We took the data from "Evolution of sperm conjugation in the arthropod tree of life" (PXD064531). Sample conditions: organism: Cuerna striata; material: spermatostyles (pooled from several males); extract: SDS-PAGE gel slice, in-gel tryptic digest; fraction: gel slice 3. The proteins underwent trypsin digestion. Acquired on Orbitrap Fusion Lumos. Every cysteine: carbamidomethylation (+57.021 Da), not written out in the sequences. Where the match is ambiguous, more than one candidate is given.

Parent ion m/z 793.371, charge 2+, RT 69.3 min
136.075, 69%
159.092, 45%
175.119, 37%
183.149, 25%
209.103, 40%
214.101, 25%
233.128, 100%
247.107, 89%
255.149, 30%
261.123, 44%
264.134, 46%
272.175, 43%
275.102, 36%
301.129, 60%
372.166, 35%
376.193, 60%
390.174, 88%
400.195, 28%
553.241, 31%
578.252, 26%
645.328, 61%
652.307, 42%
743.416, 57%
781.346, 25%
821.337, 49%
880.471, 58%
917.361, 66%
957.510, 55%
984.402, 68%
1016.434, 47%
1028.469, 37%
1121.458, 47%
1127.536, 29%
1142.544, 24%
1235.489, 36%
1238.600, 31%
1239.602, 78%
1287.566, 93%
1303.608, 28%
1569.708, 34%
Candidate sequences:
- WLCDMHNLVNQR [probable]
Modified residues: only the fixed ones
Monoisotopic mass: 1584.7290 Da
Bond coverage: 3 of 11
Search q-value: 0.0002
Measured neutral mass: 1584.727 Da
Order taken from the database: W1-M5, N7-Q11
Matched peaks: W immonium 159.09 | y1 175.12 | a2 272.18 | y3-NH3 400.20 | y6 743.42 | y7 880.47